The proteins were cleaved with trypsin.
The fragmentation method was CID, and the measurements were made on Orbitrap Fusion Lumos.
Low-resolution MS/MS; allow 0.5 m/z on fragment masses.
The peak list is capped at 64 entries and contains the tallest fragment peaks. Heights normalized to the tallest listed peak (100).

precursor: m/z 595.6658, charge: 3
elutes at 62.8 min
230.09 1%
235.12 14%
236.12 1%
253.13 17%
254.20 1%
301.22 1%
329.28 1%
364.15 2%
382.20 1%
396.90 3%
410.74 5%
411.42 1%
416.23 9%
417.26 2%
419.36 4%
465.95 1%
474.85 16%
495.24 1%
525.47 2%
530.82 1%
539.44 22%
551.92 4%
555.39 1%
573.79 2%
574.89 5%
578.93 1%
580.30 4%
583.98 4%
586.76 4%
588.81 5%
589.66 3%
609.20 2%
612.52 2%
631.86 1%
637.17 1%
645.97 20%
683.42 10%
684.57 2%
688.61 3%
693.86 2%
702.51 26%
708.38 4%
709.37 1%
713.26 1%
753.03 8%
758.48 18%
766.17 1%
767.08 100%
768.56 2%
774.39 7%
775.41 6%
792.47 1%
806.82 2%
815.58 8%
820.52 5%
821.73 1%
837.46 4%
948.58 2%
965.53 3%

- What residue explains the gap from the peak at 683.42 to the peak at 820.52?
  The residue matching the gap of 137.10 is histidine (H), residue mass 137.06.

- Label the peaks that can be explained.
  253.13 y(2), 708.38 y(6), 837.46 y(7), 419.36 y(7)++, 965.53 y(8), 551.92 y(9)++, 683.42 b(5), 820.52 b(6), 948.58 b(7), 474.85 b(7)++, 539.44 b(8)++, 588.81 b(9)++, 645.97 b(10)++, 702.51 b(11)++, 767.08 b(12)++, 815.58 b(13)++, 235.12 y(2)-H2O, 684.57 b(5) M+1, 709.37 y(6) M+1

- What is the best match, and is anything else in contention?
  [TMT6plex]-VILGAHQEVNLEPH [0.99]

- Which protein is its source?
  Plasminogen (PLG, P00747), residues 635 to 648.

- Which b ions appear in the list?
  b5, b6, b7, b8, b9, b10, b11, b12 and b13.

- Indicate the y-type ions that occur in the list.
  y2, y6, y7, y8 and y9.